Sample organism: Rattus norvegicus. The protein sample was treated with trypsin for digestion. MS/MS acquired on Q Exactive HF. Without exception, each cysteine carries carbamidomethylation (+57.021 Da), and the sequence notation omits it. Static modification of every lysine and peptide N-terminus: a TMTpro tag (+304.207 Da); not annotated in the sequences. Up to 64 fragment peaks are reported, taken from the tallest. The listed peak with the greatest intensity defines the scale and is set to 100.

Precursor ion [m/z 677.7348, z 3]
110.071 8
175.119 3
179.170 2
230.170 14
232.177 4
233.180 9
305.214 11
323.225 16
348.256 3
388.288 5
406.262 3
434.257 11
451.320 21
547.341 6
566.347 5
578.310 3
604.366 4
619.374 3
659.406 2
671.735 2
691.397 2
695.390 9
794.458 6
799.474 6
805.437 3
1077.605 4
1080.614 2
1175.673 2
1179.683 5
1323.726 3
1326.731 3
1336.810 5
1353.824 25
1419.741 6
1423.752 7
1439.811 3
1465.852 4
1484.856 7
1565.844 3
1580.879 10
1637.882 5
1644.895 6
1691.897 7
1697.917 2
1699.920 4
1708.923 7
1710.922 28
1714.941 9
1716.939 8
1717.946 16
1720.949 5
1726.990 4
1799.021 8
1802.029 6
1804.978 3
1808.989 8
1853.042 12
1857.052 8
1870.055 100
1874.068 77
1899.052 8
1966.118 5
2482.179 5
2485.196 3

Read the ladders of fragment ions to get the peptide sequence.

Precursor m/z 677.7348, charge 3+, neutral mass 2030.183 Da.

The y ions, taken from the C-terminus, build up from water plus a proton (19.018):
y1 451.320: +432.302 = K(+304.21)
y2 566.347: +115.027 = D
y3 695.390: +129.043 = E
y4 794.458: +99.068 = V
y? 1484.856: +690.398 = an unread stretch
MH+ exceeds the last y ion by 546.33, corresponding to possibly E + L/I, after taking off the terminal +304.21 (order not shown)

b series, reading in from the N-terminus, initial value a proton (1.007):
b1 434.257: +433.250 = E with the terminal +304.21
b2 547.341: +113.084 = L/I
b3 604.366: +57.025 = G
b4 691.397: +87.031 = S
b5 805.437: +114.040 = N
b7 1336.810: +531.373 = possibly K(+304.21) + V (order not shown)
b8 1465.852: +129.042 = E
b9 1580.879: +115.027 = D
Interval from the last b ion to the full peptide (MH+ less H2O): 432.30 = K(+304.21)

From b 805.437, y 794.458 and the neutral mass: 432.30 = K(+304.21)

With a calculated mass of 2030.183 Da, EIGSNKVEDK is the matched peptide. The steps do not tell L from I, so the letters chosen there are not shown by the ladders.

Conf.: 99%
Peak assignments:
305.21 whole tag
406.26 a1
434.26 b1
451.32 y1
547.34 b2
566.35 y2
604.37 b3
619.37 b6(2+)
671.74 prec-H2O(3+)
691.40 b4
695.39 y3
794.46 y4
799.47 y9(2+)
805.44 b5
1336.81 b7
1465.85 b8
1484.86 y8
1580.88 b9